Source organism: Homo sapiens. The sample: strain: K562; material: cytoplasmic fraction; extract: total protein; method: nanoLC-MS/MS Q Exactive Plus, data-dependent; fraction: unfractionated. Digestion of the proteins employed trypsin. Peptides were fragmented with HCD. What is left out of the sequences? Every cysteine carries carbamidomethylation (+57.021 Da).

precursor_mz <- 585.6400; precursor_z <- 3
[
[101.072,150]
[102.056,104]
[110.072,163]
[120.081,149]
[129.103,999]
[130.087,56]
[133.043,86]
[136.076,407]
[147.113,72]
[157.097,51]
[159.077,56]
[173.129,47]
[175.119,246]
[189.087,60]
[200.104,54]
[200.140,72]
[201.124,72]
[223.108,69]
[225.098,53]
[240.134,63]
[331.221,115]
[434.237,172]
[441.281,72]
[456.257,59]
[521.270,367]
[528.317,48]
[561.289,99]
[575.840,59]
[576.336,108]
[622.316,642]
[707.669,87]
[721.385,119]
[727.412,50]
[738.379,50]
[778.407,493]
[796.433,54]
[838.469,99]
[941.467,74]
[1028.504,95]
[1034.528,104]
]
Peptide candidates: {"AKQLSAQSYGVTSSTAR": 0.99}
PTMs: none
Intensity explained: 75%
Backbone bonds with an ion: 11 of 16
Organism: Homo sapiens
Assigned peaks:
ion	m/z
immonium Q	101.072
int. GV-CO	129.103
immonium Y	136.076
int. GV	157.097
int. SA	159.077
int. LS-CO	173.129
y1	175.119
int. TS	189.087
int. AQ	200.104
b2	200.140
int. LS	201.124
y4	434.237
b4	441.281
y5	521.270
b5	528.317
y6	622.316
y7	721.385
b7	727.412
y8	778.407
b8-H2O	796.433
y9	941.467
y10	1028.504
b10	1034.528